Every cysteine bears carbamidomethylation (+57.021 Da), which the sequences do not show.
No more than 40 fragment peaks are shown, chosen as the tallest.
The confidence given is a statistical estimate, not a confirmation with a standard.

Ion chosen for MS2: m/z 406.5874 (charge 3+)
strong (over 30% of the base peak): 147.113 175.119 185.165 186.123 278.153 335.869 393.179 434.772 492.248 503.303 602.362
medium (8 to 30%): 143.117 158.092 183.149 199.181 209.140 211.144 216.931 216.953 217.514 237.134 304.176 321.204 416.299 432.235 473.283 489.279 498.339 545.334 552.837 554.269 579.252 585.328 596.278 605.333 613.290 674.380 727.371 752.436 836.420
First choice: LVHVDRPILR, 99%
Mods: none | Molecular formula: C55H96N18O13 | Monoisotopic mass: 1216.7404 Da | Cleavages seen: 5 of 9 | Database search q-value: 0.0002 | From protein: Aspartyl aminopeptidase (DNPEP, Q2HJH1) | Location: 150-159 | Species: Bos taurus | Precursor neutral mass: 1216.740 Da
Assigned peaks: y1-NH3+ 158.092, y1+ 175.119, a2+ 185.165, y8+++ 335.869, y7++ 434.772, y4+ 498.339, y8++ 503.303, y9++ 552.837, y6-NH3+ 752.436

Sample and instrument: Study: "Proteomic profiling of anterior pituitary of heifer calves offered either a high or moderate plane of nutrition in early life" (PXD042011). The sample was prepared from Bos taurus. Conditions of this sample: material: anterior pituitary; time: 21 weeks of age. For digestion, trypsin was used. Instrument: Q Exactive HF; fragmentation: HCD.